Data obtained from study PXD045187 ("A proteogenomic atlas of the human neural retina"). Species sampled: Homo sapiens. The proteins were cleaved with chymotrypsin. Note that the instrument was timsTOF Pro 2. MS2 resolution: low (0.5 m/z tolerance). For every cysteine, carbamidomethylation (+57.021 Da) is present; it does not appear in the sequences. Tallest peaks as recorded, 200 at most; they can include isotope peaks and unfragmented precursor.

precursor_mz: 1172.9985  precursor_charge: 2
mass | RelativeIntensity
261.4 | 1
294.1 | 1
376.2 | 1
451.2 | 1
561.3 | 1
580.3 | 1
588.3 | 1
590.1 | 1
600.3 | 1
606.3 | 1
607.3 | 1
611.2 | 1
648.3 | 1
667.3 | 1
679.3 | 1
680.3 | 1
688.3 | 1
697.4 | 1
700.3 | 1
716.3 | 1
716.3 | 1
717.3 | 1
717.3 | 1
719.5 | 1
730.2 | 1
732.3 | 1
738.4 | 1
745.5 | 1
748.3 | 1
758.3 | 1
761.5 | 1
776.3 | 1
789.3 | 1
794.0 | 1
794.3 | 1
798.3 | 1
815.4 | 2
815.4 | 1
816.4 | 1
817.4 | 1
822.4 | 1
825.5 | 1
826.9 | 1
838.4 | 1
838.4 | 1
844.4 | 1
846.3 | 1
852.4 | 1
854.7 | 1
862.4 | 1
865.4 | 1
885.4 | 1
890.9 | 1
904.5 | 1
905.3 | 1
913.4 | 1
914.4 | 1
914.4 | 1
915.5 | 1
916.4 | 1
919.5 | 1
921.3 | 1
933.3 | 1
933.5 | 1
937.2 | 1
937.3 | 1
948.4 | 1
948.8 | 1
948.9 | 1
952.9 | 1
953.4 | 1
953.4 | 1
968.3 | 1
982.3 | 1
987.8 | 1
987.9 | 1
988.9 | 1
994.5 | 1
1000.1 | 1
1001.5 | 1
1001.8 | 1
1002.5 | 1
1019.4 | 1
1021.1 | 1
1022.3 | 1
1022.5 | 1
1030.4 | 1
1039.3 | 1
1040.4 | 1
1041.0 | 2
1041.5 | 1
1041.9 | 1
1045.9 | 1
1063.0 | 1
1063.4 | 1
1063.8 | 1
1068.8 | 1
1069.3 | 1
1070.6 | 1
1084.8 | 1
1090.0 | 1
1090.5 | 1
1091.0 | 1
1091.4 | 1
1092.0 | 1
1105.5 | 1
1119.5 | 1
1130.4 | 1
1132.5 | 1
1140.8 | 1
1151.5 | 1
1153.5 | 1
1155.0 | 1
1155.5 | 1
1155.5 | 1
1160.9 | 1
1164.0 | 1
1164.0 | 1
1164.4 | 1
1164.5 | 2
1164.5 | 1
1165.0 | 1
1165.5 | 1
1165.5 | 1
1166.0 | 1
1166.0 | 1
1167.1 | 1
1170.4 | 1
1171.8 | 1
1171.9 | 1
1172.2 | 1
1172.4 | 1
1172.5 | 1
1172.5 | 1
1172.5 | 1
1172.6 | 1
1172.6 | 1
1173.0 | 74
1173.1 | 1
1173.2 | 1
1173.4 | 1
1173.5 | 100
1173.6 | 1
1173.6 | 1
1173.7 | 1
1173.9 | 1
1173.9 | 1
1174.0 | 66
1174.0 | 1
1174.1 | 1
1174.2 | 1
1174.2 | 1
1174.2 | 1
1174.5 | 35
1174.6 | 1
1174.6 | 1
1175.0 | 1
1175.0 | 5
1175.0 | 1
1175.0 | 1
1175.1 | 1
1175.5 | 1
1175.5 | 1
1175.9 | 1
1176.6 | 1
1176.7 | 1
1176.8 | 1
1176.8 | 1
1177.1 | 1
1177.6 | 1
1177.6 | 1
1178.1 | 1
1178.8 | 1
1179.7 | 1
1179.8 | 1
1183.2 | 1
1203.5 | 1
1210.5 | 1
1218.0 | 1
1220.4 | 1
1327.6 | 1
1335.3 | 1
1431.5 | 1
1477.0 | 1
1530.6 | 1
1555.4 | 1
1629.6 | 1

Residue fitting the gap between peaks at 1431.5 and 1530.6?
Gap 99.1: valine (V), residue mass 99.1.

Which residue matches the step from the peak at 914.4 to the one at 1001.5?
Here the gap is 87.1, a match for serine (S) with its residue mass of 87.0.

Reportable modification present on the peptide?
None.

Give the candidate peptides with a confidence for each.
GYTEHQVVSSDFNSDTHSSTF (firm, 99%)

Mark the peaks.
| m/z | ion |
|---|---|
| 679.3 | y6 |
| 794.3 | y7 |
| 1431.5 | y13 |
| 1530.6 | y14 |
| 1629.6 | y15 |
| 1063.0 | y19++ |
| 451.2 | b4 |
| 588.3 | b5 |
| 716.3 | b6 |
| 815.4 | b7 |
| 914.4 | b8 |
| 1001.5 | b9 |
| 1203.5 | b11 |
| 798.3 | b7-NH3 |
| 294.1 | a3 |
| 688.3 | a6 |
| 1164.0 | parent-H2O++ |
| 717.3 | b6 iso1 |
| 915.5 | b8 iso1 |

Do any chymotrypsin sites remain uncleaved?
Number missed: 2, directly after Y2 and F12.

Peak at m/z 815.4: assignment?
At m/z 815.4: b7, corresponding to the first 7 residues (GYTEHQV), charge 1+.

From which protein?
Glyceraldehyde-3-phosphate dehydrogenase (GAPDH, P04406), residues 275 to 295.

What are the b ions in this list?
b4, b5, b6, b7, b8, b9 and b11.